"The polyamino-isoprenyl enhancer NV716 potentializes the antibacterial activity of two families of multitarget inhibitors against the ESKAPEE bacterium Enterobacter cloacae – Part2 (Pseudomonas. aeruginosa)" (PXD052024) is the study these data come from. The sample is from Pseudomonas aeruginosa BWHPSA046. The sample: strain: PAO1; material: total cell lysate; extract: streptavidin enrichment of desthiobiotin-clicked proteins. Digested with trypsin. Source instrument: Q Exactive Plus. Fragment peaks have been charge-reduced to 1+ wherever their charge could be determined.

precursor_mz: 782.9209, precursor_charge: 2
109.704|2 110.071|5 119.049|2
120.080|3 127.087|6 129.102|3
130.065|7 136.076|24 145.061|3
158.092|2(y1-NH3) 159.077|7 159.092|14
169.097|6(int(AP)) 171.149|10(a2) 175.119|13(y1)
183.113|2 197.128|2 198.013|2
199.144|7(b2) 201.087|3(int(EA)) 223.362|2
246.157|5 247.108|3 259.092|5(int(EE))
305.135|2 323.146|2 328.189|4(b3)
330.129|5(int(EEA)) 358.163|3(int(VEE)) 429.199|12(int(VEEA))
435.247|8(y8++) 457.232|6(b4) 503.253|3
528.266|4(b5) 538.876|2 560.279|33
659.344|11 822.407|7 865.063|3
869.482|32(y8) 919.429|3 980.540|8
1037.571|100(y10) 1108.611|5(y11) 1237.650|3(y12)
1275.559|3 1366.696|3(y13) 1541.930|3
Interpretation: VVEEAPAPGLGAE(+57.02)LR, 35% or none of these, 65%
Neutral mass: 1563.827 Da